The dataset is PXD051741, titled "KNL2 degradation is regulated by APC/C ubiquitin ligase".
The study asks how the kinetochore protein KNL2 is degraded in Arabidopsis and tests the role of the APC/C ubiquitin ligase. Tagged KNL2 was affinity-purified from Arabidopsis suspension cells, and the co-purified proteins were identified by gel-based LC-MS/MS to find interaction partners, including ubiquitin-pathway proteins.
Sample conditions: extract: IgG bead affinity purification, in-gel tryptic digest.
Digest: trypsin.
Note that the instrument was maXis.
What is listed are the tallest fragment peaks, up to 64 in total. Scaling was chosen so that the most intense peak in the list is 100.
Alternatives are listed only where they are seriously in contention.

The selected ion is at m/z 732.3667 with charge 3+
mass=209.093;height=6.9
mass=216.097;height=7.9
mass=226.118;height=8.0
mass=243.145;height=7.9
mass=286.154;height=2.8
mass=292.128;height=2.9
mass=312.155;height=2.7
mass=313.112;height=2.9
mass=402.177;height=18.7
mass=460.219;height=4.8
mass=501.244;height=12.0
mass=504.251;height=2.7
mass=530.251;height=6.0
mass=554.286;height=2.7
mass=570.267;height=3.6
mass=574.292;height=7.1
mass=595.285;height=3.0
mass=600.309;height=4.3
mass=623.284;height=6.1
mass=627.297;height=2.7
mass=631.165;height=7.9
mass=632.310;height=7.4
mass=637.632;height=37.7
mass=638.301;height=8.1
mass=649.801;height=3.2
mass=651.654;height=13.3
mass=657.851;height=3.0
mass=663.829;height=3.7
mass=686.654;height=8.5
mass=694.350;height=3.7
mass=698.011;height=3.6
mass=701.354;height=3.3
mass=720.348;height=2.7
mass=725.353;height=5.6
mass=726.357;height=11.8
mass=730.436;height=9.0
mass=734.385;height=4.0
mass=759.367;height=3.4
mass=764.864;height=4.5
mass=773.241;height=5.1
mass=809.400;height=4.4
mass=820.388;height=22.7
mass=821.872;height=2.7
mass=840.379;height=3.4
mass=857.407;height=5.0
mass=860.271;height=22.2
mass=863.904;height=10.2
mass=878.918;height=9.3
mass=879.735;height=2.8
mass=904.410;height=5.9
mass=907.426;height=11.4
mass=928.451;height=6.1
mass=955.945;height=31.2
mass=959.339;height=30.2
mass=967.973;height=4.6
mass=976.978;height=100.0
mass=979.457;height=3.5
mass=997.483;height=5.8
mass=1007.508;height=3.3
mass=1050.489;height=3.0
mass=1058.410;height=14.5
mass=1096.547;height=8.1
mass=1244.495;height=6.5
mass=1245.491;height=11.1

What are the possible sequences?
NKPVDLSDMVVEHVQQNSR (confidence 99%)

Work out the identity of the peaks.
- y17(2+), 976.98
- y17(3+), 651.65
- p-H2O(3+), 726.36
- y15(2+), 878.92
- y9, 1096.55
- b2-NH3, 226.12
- b2, 243.15
- y5, 632.31
- y16(2+), 928.45
- y8, 997.48
- y17-H2O(2+), 967.97
- y13(2+), 764.86
- y18(3+), 694.35
- y11(2+), 663.83
- y4, 504.25
- internal PVDLSD, 627.30
- internal PVD, 312.16